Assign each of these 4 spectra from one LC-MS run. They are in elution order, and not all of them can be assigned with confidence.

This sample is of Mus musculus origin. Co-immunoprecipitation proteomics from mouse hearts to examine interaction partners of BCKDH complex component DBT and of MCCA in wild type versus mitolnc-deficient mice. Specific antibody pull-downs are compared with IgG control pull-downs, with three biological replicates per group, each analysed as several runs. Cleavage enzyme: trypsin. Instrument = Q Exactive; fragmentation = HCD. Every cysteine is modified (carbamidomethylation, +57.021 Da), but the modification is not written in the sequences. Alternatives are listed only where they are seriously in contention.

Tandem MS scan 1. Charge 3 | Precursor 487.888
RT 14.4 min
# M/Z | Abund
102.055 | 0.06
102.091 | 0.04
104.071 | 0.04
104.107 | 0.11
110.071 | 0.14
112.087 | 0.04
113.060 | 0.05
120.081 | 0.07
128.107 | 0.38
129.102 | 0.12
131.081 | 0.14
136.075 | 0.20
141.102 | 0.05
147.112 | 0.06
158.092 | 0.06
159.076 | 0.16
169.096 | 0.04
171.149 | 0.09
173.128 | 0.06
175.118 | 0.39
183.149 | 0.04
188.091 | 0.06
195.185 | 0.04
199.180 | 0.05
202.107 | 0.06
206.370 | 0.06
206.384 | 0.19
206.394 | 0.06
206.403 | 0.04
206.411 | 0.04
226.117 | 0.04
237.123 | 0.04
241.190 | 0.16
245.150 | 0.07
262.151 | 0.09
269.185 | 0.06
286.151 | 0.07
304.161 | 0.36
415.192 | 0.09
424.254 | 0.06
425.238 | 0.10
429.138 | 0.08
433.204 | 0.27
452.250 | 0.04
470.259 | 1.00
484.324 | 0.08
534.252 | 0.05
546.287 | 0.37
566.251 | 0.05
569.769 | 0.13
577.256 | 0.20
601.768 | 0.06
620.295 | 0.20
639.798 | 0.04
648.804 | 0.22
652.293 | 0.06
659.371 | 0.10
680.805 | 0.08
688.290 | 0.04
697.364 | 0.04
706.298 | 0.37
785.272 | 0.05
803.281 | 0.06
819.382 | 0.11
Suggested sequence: TGTAEM(ox)SSILEER + a sodium ion in place of a proton (+21.982 Da) (site open)
Reliability: 90%
Protein match: ATP synthase F(1) complex subunit alpha, mitochondrial (Atp5f1a, Q03265)
Residues: 46-58
Assigned peaks:
102.055,immonium E
112.087,immonium R-NH3
131.081,a2
158.092,y1-NH3
159.076,b2
175.118,y1
286.151,y2-H2O
304.161,y2
415.192,y3-H2O
433.204,y3
534.252,y9-CH4SO++
546.287,y4
566.251,y9++
569.769,y10-CH4SO++
601.768,y10++
620.295,y11-CH4SO++
648.804,y12-CH4SO++
652.293,y11++
659.371,y5
680.805,y12++
785.272,b8-H2O
803.281,b8

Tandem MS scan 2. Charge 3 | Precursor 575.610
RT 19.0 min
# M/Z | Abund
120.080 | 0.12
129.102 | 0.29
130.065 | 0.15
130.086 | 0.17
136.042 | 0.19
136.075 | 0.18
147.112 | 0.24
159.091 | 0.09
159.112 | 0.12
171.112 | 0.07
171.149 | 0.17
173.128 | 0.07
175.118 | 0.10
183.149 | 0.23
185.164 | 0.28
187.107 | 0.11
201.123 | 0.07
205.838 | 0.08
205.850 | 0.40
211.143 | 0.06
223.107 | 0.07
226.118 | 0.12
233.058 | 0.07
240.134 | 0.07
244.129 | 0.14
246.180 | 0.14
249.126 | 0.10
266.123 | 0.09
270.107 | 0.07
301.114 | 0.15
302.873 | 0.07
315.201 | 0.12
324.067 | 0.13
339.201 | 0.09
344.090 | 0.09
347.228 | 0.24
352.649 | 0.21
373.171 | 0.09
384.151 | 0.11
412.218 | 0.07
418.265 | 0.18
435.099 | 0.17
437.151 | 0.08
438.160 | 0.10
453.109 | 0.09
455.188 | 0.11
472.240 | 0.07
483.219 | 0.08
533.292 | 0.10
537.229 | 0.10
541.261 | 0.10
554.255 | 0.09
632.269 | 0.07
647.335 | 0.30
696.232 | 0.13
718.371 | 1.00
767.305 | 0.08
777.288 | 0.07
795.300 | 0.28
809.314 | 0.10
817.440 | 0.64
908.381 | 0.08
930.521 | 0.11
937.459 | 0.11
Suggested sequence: VSGVECM(diox)IVANDATVK
Reliability: 90%
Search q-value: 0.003
Protein match: Methylcrotonoyl-CoA carboxylase beta chain, mitochondrial (Mccc2, Q3ULD5)
Residues: 126-141
Residues whose order the peaks leave open: V1-S2, V4-E5
Assigned peaks:
129.102,y1-H2O
130.086,y1-NH3
147.112,y1
159.112,a2
171.112,internal VA
187.107,b2
201.123,y4-NH3++
226.118,b3-H2O
244.129,b3
246.180,y2
301.114,internal AND
324.067,internal CM(diox)
347.228,y3
373.171,internal SGVE
418.265,y4
435.099,internal ECM(diox)-H2O
437.151,internal CM(diox)I
453.109,internal ECM(diox)
472.240,b5
533.292,y5
632.269,b6
647.335,y6
718.371,y7
767.305,a7
777.288,b7-H2O
795.300,b7
817.440,y8
908.381,b8
930.521,y9

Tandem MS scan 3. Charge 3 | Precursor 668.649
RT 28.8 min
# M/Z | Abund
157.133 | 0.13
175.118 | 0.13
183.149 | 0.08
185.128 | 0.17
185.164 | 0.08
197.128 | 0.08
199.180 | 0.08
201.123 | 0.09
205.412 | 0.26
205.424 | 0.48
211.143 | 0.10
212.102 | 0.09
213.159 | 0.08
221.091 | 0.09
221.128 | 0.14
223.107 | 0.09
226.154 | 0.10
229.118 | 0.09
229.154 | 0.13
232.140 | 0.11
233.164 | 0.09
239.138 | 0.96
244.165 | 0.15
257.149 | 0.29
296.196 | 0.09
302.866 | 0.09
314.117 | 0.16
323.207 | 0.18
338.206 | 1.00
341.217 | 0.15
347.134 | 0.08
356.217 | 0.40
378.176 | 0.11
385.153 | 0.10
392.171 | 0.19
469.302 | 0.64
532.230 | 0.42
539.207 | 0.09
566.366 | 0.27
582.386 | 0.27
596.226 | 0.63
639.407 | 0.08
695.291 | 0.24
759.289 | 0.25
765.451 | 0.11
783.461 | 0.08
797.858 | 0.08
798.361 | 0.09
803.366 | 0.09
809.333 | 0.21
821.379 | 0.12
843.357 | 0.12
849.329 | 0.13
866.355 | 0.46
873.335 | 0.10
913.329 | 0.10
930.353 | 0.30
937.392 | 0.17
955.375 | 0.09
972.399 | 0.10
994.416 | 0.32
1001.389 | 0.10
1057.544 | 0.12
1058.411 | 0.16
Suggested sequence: (ac)-ITVIIGGSYGAGNYGM(ox)CGR
Reliability: 90%
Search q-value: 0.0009
Protein match: Methylcrotonoyl-CoA carboxylase beta chain, mitochondrial (Mccc2, Q3ULD5)
Residues: 437-455
Residues whose order the peaks leave open: I1-T2, G7-S8
Assigned peaks:
175.118,y1
185.164,internal VI-CO
201.123,internal TV
213.159,internal VI
221.091,internal YG
229.154,a2
232.140,y2
239.138,b2-H2O
257.149,b2
338.206,b3-H2O
341.217,internal IIGG
356.217,b3
392.171,y3
469.302,b4
532.230,y5-CH4SO
539.207,y4
582.386,b5
596.226,y5
639.407,b6
695.291,y6-CH4SO
759.289,y6
765.451,b8-H2O
783.461,b8
809.333,y7-CH4SO
866.355,y8-CH4SO
873.335,y7
913.329,y8-NH3
930.353,y8
937.392,y9-CH4SO
994.416,y10-CH4SO
1001.389,y9
1058.411,y10

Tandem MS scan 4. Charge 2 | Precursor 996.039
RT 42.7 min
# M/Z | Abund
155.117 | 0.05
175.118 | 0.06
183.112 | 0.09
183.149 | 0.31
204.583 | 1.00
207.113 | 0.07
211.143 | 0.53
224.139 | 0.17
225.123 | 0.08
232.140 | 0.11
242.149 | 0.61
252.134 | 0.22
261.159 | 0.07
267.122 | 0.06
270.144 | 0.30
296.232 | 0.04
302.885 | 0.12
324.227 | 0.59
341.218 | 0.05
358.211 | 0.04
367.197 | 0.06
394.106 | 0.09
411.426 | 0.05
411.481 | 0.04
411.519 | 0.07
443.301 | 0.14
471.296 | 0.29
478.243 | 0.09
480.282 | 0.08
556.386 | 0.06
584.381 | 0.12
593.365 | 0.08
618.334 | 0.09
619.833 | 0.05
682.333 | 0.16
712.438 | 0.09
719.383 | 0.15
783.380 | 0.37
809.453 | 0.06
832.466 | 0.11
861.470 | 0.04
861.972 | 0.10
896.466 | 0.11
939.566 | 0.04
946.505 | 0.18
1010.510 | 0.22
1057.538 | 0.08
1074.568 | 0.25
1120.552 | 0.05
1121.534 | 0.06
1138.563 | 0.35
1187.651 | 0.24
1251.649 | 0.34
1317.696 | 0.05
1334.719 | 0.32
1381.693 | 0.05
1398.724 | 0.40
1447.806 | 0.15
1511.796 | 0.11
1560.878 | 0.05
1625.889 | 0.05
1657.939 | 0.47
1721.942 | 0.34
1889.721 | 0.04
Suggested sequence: (ac)-NIPLLFLQNITGFM(ox)VGR
Reliability: 80%
Assigned peaks:
175.118,y1
232.140,y2
242.149,a2
252.134,b2-H2O
270.144,b2
324.227,internal IPL
367.197,b3
471.296,internal PLLF
478.243,y4
480.282,b4
584.381,internal PLLFL
593.365,b5
618.334,y6-CH4SO
682.333,y6
712.438,internal PLLFLQ
719.383,y7-CH4SO
783.380,y7
832.466,y8-CH4SO
861.470,y15++
896.466,y8
946.505,y9-CH4SO
1010.510,y9
1074.568,y10-CH4SO
1120.552,y10-H2O
1121.534,y10-NH3
1138.563,y10
1187.651,y11-CH4SO
1251.649,y11
1334.719,y12-CH4SO
1381.693,y12-NH3
1398.724,y12
1447.806,y13-CH4SO
1511.796,y13
1560.878,y14-CH4SO
1657.939,y15-CH4SO
1721.942,y15